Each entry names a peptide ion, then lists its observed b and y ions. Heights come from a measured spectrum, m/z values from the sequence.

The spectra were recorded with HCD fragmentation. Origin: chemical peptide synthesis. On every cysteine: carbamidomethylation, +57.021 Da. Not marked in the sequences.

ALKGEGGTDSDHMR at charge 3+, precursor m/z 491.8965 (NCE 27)
175.119 6 y1
185.128 13 b2
222.113 9 y3 2+
306.159 6 y2
323.142 21 y5 2+
380.656 5 y6 2+
443.218 14 y3
459.690 5 y8 2+
488.201 21 y9 2+
499.287 5 b5
552.722 11 y10 2+
558.245 9 y4
581.233 83 y11 2+
645.277 100 y5
701.823 5 y13 2+
760.304 15 y6
829.405 3 b9
861.352 4 y7
975.395 9 y9

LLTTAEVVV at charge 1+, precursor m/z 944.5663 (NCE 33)
217.155 22 y2
227.175 95 b2
328.223 53 b3
429.271 14 b4
500.308 51 b5
629.350 100 b6
728.419 38 b7

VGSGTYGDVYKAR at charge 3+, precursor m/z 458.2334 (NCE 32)
157.097 24 b2
175.119 35 y1
244.129 3 b3
246.156 25 y2
318.695 6 y5 2+
374.251 17 y3
376.208 5 y6 2+
404.719 14 y7 2+
486.251 30 y8 2+
536.775 13 y9 2+
537.314 41 y4
565.285 18 y10 2+
608.801 14 y11 2+
636.383 32 y5
637.312 13 y12 2+
751.410 22 y6
808.431 100 y7
971.495 44 y8

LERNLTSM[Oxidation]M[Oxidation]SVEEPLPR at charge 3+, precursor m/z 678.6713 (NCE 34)
175.119 26 y1
243.134 6 b2
272.172 31 y2
399.235 7 b3
482.309 94 y4
513.278 12 b4
611.351 40 y5
626.362 24 b5
654.302 5 y11 2+
727.410 29 b6
740.394 100 y6
814.442 18 b7
839.462 38 y7
926.494 37 y8
961.477 27 b8
1073.530 11 y9

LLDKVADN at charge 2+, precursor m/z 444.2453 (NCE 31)
133.061 30 y1
227.175 23 b2
248.088 14 y2
319.125 6 y3
342.202 6 b3
418.193 12 y4
470.297 5 b4
546.288 17 y5
569.366 5 b5
640.403 5 b6
661.315 100 y6
755.430 10 b7
774.399 47 y7

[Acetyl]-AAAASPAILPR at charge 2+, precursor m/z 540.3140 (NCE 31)
175.119 27 y1
185.092 54 b2
256.129 91 b3
272.172 14 y2
327.166 52 b4
333.719 16 y6 2+
377.235 5 y7 2+
385.256 20 y3
414.198 13 b5
498.340 8 y4
569.377 5 y5
582.288 3 b7
666.430 100 y6
753.462 68 y7
824.499 54 y8
895.536 8 y9

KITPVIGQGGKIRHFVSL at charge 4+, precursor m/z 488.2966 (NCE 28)
132.102 9 y1
219.134 17 y2
242.186 1 b2
270.181 1 b5 2+
326.723 1 b6 2+
343.234 7 b3
355.234 3 b7 2+
433.582 7 y12 3+
440.287 16 b4
465.271 1 y4
471.277 6 y13 3+
495.972 1 b14 3+
528.819 2 y9 2+
536.651 4 y15 3+
539.355 61 b5
544.995 5 b15 3+
557.330 17 y10 2+
570.333 2 y16 3+
578.018 16 b16 3+
607.028 14 b17 3+
608.028 1 y17 3+
621.359 12 y11 2+
649.870 100 y12 2+
652.439 6 b6
706.412 35 y13 2+
709.461 2 b7
758.431 1 y6
804.473 1 y15 2+

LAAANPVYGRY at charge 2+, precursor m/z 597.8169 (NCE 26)
182.081 27 y1
185.128 25 b2
256.166 27 b3
327.203 9 b4
338.182 2 y2
377.698 11 y6 2+
395.204 10 y3
434.719 7 y7 2+
441.246 13 b5
470.238 2 y8 2+
505.756 2 y9 2+
507.280 3 b10 2+
538.298 1 b6
541.275 3 y10 2+
558.267 13 y4
637.367 2 b7
657.336 5 y5
754.388 100 y6
800.430 2 b8
868.431 32 y7
939.468 19 y8
1010.505 24 y9
1013.553 2 b10
1081.542 6 y10

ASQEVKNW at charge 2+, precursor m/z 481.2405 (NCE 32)
159.076 54 b2
205.097 68 y1
287.135 11 b3
319.140 67 y2
402.206 10 y6 2+
416.178 28 b4
447.235 100 y3
546.303 65 y4
675.346 64 y5
757.384 28 b7
803.405 12 y6
890.437 8 y7

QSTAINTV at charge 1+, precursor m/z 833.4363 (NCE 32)
216.098 71 b2
219.134 10 y2
317.146 29 b3
333.177 11 y3
388.183 100 b4
446.261 3 y4
501.267 26 b5
615.310 9 b6
618.346 1 y6
716.357 7 b7

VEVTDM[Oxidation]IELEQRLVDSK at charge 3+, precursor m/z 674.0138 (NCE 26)
147.113 2 y1
229.118 71 b2
234.145 25 y2
328.187 9 b3
349.172 4 y3
429.234 3 b4
544.309 2 y9 2+
608.830 4 y10 2+
665.372 5 y11 2+
730.359 1 b12 2+
738.890 8 y12 2+
796.403 19 y13 2+
836.435 2 b14 2+
845.484 2 y7
846.927 61 y14 2+
893.948 3 b15 2+
896.461 100 y15 2+
960.983 20 y16 2+
974.527 2 y8
1087.611 1 y9
1216.653 2 y10
1459.710 2 b12

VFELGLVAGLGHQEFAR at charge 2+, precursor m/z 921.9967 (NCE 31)
175.119 8 y1
246.156 3 y2
247.144 36 b2
376.187 38 b3
393.224 9 y3
489.271 5 b4
507.759 3 y9 2+
522.267 7 y4
543.278 8 y10 2+
546.292 22 b5
592.812 9 y11 2+
649.354 4 y12 2+
650.326 10 y5
659.376 23 b6
677.865 13 y13 2+
734.407 12 y14 2+
758.445 7 b7
787.385 15 y6
798.928 6 y15 2+
799.422 9 b15 2+
829.482 4 b8
844.406 45 y7
872.462 4 y16 2+
886.503 1 b9
957.490 13 y8
1014.512 74 y9
1085.549 100 y10
1184.617 53 y11
1297.701 12 y12
1354.723 36 y13
1450.769 1 b14
1467.807 8 y14
1596.849 4 y15
1597.837 4 b15

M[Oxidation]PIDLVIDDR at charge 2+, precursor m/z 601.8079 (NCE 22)
175.119 22 y1
245.095 47 b2
290.146 99 y2
358.180 70 b3
405.173 31 y3
473.206 22 b4
479.764 7 y8 2+
518.257 85 y4
528.290 25 y9 2+
586.291 27 b5
617.325 80 y5
685.359 29 b6
730.409 38 y6
798.443 10 b7
845.436 100 y7
913.470 48 b8
958.520 51 y8
1028.497 7 b9
1055.573 22 y9